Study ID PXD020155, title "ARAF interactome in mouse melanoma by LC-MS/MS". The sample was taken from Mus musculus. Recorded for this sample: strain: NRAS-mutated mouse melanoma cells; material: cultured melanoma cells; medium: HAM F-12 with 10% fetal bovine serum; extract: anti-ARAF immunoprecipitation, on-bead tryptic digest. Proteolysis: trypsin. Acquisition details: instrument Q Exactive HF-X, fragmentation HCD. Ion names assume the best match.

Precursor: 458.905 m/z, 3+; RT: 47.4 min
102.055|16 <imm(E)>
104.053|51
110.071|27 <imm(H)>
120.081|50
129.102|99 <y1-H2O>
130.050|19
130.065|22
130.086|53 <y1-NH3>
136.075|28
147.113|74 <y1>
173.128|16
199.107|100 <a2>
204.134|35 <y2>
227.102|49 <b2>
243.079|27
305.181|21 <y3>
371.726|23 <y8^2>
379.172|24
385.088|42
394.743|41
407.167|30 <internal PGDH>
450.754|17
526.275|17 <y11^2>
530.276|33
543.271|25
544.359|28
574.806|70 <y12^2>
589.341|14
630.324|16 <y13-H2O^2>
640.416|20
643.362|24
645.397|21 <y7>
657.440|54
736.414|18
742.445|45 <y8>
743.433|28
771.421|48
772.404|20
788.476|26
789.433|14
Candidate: PEPGDHPGVLATGK (confidence 99%)
PTMs: none | Formula: C60H95N17O20 | Calculated mass: 1373.6939 Da | Backbone bonds with an ion: 7 of 13 | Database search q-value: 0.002 | Protein: Uridine-cytidine kinase 1 (Uck1, P52623) | Position in protein: 253-266 | Protein's organism: Mus musculus | Residues the ladder does not order: P1-E2, G4-H6, G8-A11